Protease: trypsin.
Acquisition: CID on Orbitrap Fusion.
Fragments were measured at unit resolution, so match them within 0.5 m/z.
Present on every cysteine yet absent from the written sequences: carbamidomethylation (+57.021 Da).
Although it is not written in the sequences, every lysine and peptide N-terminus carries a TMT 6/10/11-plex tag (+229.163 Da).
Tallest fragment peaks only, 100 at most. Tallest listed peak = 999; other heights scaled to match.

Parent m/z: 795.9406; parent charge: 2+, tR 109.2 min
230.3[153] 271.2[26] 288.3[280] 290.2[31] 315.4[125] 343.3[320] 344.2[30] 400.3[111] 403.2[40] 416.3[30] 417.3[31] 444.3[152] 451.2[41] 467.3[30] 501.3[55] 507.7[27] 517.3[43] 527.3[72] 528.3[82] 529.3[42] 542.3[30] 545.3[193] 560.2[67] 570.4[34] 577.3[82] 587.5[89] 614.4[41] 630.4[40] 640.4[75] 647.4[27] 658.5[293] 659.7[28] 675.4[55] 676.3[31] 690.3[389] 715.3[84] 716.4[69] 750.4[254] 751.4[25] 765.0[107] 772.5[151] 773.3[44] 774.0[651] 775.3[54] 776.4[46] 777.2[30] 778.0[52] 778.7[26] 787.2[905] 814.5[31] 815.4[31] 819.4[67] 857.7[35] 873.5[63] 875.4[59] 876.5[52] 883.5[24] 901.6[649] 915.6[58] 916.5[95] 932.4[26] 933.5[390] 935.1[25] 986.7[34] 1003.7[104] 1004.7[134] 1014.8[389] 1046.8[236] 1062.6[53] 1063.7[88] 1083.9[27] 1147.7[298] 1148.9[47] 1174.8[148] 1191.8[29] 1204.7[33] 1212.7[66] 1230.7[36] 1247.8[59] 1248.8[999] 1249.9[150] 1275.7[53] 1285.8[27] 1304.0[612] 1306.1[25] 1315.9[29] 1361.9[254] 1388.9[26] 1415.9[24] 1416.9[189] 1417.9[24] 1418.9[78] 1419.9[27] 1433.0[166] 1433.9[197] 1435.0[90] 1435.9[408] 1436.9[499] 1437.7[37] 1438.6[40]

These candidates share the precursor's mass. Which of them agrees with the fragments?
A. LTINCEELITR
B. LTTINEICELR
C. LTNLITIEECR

B, peptide LTTINEICELR.

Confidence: almost certain
Peak annotations:
271.2 → y2-NH3
288.3 → y2
315.4 → a1
343.3 → b1
400.3 → y3-NH3
416.3 → a2
417.3 → y3
444.3 → b2
517.3 → a3
527.3 → b3-H2O
545.3 → b3
577.3 → y4
640.4 → b4-H2O
658.5 → b4
690.3 → y5
772.5 → b5
787.2 → precursor-H2O(2+)
819.4 → y6
883.5 → b6-H2O
901.6 → b6
915.6 → y7-H2O
916.5 → y7-NH3
933.5 → y7
1014.8 → b7
1046.8 → y8
1147.7 → y9
1148.9 → y9 isotope
1174.8 → b8
1230.7 → y10-H2O
1248.8 → y10
1249.9 → y10 isotope
1285.8 → b9-H2O
1304.0 → b9
1388.9 → a10
1416.9 → b10
1417.9 → b10 isotope